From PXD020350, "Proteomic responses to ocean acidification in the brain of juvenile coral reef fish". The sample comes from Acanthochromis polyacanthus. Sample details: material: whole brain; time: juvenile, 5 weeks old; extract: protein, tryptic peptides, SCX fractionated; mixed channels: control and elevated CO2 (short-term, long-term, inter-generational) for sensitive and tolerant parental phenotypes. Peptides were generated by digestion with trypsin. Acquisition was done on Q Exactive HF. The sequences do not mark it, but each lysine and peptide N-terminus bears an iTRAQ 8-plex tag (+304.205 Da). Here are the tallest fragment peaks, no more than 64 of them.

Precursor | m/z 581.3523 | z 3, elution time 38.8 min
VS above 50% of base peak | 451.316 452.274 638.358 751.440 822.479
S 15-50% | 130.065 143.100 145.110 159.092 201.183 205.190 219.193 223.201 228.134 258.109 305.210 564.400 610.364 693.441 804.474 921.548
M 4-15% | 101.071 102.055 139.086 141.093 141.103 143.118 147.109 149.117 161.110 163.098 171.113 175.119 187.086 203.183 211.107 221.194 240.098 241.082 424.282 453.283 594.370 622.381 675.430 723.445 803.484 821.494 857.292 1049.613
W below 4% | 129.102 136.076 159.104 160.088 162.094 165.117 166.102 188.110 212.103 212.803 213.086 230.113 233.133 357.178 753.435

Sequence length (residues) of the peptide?
9 residues in total.

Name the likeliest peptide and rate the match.
* FWLAVQELK (0.99)

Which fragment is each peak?
y1 at 451.32, b4 at 822.48, b2 at 638.36, b3 at 751.44, b1 at 452.27, y2 at 564.40, y3 at 693.44, internal QE at 258.11, whole tag at 305.21, b4-H2O at 804.47, b5 at 921.55, a2 at 610.36, immonium W at 159.09, internal VQ at 228.13, immonium Q at 101.07, y4 at 821.49, internal AV-CO at 143.12, internal QE-H2O at 240.10, y3-H2O at 675.43, a3 at 723.45, internal AV at 171.11, a1 at 424.28, immonium E at 102.06, b6 at 1049.61, y4-H2O at 803.48, internal VQE at 357.18, internal QE-CO at 230.11

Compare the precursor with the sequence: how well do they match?
The calculated m/z equals 581.3535; accordingly, the error equals -2.1 ppm.

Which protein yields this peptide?
Regulator of G protein signaling 7a (A0A3Q1FXL0), residues 442 to 450; number of other genes with the same peptide: 1.

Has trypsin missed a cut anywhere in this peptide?
No missed cleavages.

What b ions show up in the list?
b1, b2, b3, b4, b5 and b6.